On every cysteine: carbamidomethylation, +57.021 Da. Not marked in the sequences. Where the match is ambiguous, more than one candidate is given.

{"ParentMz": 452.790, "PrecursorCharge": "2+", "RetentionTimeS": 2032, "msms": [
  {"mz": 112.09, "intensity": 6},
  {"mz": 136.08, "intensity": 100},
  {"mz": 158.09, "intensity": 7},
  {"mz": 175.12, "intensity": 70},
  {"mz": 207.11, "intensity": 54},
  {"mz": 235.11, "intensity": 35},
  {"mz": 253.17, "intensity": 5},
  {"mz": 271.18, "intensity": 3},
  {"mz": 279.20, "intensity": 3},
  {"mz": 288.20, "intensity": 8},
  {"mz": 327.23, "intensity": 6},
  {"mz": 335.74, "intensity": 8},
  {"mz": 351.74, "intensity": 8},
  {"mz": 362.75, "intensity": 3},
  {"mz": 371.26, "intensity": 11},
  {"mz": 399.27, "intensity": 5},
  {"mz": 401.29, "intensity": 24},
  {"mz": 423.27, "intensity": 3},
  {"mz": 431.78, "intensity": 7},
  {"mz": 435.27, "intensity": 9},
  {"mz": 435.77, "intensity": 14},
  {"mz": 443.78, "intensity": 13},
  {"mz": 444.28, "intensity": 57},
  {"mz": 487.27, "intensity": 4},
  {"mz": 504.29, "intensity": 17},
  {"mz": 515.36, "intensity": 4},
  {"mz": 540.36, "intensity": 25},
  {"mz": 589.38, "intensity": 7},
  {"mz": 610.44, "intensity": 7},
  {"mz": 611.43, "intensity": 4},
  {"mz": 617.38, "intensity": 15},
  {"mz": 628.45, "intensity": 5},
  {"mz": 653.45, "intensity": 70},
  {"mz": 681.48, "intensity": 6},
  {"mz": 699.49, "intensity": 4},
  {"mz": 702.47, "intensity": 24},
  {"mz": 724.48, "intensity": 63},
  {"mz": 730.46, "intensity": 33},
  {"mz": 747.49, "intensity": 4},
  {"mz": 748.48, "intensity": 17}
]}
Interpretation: YALRLLR (99%)
PTMs: none; Elemental formula: C42H73N13O9; Monoisotopic mass: 903.5654 Da; Intensity explained: 87%; Bonds covered: 6 of 6; Neutral mass: 903.565 Da; Order taken from the database: none
What each peak is: R-NH3 immonium (112.09), Y immonium (136.08), y1-NH3 (158.09), y1 (175.12), a2 (207.11), b2 (235.11), y2-NH3 (271.18), y4^2 (279.20), y2 (288.20), y5-NH3^2 (327.23), y5^2 (335.74), y6-NH3^2 (362.75), y6^2 (371.26), y3 (401.29), parent-H2O^2 (443.78), parent-NH3^2 (444.28), b4-NH3 (487.27), b4 (504.29), y4-NH3 (540.36), a5 (589.38), b5 (617.38), y5-NH3 (653.45), a6 (702.47), y6-NH3 (724.48), b6 (730.46)

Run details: The sample: run type: standard. Fragment ions were generated by HCD. The peptides are synthetic standards.